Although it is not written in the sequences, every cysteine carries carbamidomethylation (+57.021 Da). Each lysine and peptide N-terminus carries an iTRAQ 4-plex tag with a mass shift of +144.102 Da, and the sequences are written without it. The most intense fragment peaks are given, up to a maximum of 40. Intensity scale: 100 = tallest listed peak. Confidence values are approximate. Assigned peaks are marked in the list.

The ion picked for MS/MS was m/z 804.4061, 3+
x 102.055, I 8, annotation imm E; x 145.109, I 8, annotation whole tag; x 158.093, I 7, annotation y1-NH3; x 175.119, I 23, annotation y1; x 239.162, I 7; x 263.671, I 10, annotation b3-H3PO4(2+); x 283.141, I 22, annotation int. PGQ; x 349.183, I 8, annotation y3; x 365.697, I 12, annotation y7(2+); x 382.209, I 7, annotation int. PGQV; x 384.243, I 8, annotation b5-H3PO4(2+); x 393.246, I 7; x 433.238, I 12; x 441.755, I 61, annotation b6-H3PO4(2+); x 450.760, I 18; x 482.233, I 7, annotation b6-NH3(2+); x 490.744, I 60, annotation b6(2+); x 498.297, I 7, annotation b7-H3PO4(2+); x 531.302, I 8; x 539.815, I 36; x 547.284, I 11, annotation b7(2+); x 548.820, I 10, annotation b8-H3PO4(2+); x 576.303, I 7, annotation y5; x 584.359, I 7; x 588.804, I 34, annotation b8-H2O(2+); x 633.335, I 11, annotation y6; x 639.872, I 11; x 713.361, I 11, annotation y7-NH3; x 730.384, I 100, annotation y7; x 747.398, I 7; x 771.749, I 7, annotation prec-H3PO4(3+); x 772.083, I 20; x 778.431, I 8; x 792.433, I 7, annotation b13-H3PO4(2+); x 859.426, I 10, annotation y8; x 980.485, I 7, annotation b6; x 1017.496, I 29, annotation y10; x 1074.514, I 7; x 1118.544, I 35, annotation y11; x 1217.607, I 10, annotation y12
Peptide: RRS(ph)IQDLTVTGTEPGQVSSR
ID confidence: 90%
Chemical formula: C93[13C]3H168N32[15N]O37P
Precursor mass error: -5.1 ppm
Intensity explained: 78%
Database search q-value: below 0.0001
Precursor neutral mass: 2410.196 Da

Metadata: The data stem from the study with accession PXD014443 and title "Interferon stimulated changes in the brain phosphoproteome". The sample analysed here came from Mus musculus. Sample details: material: primary astrocytes; extract: singly phosphorylated peptides; fraction: 2. Digestion protease: trypsin. The spectra were recorded on Q Exactive.